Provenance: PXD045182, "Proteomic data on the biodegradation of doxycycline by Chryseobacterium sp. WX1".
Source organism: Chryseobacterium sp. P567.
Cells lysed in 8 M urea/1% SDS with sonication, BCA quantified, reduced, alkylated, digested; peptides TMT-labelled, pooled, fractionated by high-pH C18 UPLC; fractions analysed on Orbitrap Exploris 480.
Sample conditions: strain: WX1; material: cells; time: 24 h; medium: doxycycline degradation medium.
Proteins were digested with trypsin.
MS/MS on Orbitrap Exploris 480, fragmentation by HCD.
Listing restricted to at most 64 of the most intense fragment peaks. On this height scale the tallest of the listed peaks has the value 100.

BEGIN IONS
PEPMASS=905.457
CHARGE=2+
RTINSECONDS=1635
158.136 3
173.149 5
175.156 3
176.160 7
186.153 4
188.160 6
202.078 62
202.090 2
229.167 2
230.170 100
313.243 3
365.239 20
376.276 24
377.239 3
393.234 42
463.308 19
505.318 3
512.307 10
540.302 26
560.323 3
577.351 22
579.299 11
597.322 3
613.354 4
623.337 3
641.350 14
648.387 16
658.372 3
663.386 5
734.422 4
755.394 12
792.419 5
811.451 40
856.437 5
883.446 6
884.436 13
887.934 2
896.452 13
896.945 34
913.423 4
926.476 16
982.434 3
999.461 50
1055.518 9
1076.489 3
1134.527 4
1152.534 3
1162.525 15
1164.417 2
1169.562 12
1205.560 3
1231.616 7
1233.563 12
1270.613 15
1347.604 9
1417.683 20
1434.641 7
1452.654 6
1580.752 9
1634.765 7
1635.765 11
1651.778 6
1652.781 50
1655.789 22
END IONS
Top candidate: [TMT6plex]-YFTNEDYANSK[TMT6plex]
Conf.: secure
Mods: a TMT 6/10/11-plex tag on the N-terminus and a TMT 6/10/11-plex tag on K11
Formula: C76[13C]8H122N16[15N]2O26
Bond coverage: 10 of 10
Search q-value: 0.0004
Specificity: one end was not made by the enzyme
Residues whose order the peaks leave open: none
Peak identities: tag ion = 230.170 | b6 = 999.461 | b1 = 393.234 | y5 = 811.451 | precursor-NH3^2 = 896.945 | b2 = 540.302 | y1 = 376.276 | y3 = 577.351 | y10 = 1417.683 | a1 = 365.239 | y2 = 463.308 | y4 = 648.387 | y6 = 926.476 | b7 = 1162.525 | y9 = 1270.613 | b3 = 641.350 | b5 = 884.436 | precursor-H2O^2 = 896.452 | y8 = 1169.562 | b8 = 1233.563 | b4 = 755.394 | a2 = 512.307 | b9 = 1347.604 | y7 = 1055.518 | b10 = 1434.641 | a5 = 856.437 | a7 = 1134.527 | a3 = 613.354 | b3-H2O = 623.337 | y3-NH3 = 560.323 | a8 = 1205.560 | b6-NH3 = 982.434 | y8-NH3 = 1152.534